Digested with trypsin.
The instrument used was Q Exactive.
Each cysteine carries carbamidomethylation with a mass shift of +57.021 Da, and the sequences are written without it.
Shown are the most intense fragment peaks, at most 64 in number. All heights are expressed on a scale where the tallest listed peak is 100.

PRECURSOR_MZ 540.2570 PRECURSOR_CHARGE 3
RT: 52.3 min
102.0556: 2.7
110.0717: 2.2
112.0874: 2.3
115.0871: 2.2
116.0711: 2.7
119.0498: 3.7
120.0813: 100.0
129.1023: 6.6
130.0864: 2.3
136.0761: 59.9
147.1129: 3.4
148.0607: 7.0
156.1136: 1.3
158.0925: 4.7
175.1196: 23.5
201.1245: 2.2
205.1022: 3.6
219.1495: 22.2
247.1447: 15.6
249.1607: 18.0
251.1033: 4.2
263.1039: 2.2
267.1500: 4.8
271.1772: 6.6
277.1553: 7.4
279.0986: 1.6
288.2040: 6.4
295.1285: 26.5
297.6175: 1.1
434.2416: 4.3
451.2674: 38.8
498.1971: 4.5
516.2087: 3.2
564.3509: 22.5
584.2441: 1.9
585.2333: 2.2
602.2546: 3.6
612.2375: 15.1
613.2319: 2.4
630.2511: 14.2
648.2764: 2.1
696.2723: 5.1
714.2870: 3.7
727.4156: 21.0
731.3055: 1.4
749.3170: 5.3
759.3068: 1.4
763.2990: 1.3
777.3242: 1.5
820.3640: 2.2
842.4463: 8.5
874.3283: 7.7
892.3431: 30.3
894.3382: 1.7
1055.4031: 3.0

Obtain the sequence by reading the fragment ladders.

The precursor m/z of 540.2570 at charge 3+ translates to a neutral mass of 1617.749 Da.

We read the y series from the C-terminus, starting from water plus a proton (19.018):
y1 175.1196: +156.1018 = R
y2 288.2040: +113.0844 = L/I
y3 451.2674: +163.0634 = Y
y4 564.3509: +113.0835 = L/I
y5 727.4156: +163.0647 = Y
y6 842.4463: +115.0307 = D
Gap between the last y ion and the whole peptide (MH+): 776.31 = an unresolved gap

b ions read from the N-terminal end; the starting point is a proton (1.007):
b ion 516.2087: +515.2014 = an unresolved gap
b ion 630.2511: +114.0424 = N
b ion 777.3242: +147.0731 = F
b ion 892.3431: +115.0189 = D
b ion 1055.4031: +163.0600 = Y

Putting the steps together: <515.2014>NFDYLYLR. This is not a full sequence. Leu and Ile weigh the same, so both are written L.

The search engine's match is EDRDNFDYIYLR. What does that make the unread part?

515.2014 = EDRD (calculated 515.198)
Peptide mass: 1617.742 Da (calculated).

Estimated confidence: confident
Labelled peaks: 102.06 [a1], 112.09 [Imm-R-17], 120.08 [Imm-F], 136.08 [Imm-Y], 158.09 [y1-17], 175.12 [y1], 249.16 [int. YI-28], 251.10 [int. DY-28], 263.10 [int. FD], 271.18 [y2-17], 277.16 [int. YI], 279.10 [int. DY], 288.20 [y2], 434.24 [y3-17], 451.27 [y3], 498.20 [b4-18], 516.21 [b4], 564.35 [y4], 602.25 [a5], 612.24 [b5-18], 613.23 [b5-17], 630.25 [b5], 727.42 [y5], 759.31 [b6-18], 777.32 [b6], 842.45 [y6], 874.33 [b7-18], 892.34 [b7], 1055.40 [b8]